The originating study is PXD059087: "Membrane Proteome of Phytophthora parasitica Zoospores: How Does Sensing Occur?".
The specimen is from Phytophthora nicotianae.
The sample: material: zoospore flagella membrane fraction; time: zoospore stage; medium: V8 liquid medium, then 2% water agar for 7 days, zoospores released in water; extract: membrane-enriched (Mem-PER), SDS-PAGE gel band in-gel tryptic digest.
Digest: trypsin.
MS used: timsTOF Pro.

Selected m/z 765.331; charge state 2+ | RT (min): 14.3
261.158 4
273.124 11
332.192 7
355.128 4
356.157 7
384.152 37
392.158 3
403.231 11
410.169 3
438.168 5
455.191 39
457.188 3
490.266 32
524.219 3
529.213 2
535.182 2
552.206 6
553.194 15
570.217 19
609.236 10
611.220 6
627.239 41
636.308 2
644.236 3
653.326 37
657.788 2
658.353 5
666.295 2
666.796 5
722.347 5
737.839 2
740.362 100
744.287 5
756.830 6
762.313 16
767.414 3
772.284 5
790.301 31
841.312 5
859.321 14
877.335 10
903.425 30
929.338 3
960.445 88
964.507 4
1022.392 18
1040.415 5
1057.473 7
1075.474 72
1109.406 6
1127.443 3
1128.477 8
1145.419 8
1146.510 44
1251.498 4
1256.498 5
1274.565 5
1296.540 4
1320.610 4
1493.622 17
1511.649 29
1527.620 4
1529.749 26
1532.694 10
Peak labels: 261.158 y2 +NK, 332.192 y3 +A, 403.231 y4 +A, 490.266 y5 +S, 653.326 y6 +Y, 740.362 y7 +S, 903.425 y8 +Y, 960.445 y9 +G, 1075.474 y10 +D, 1146.510 y11 +A, 1274.565 y12 +Q, 666.295 y13++ +G, 384.152 b4, 455.191 b5 +A, 570.217 b6 +D, 627.239 b7 +G, 790.301 b8 +Y, 877.335 b9 +S, 1127.443 b11 +YS, 636.308 y6-NH3, 722.347 y7-H2O, 1057.473 y10-H2O, 657.788 y13-NH3++, 438.168 b5-NH3, 552.206 b6-H2O, 553.194 b6-NH3, 609.236 b7-H2O, 772.284 b8-H2O, 859.321 b9-H2O, 1022.392 b10-H2O, 1109.406 b11-H2O, 1251.498 b13-H2O, 356.157 a4, 762.313 a8
Call: (pyro)-QSGQADGYSYSAANK
Estimated probability: 0.99
Other contenders: none found
Explained intensity: 78% | Bonds covered: 12 of 14 | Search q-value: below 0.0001 | Observed mass: 1528.647 Da | Order not shown by the fragments: Q1-S2, N14-K15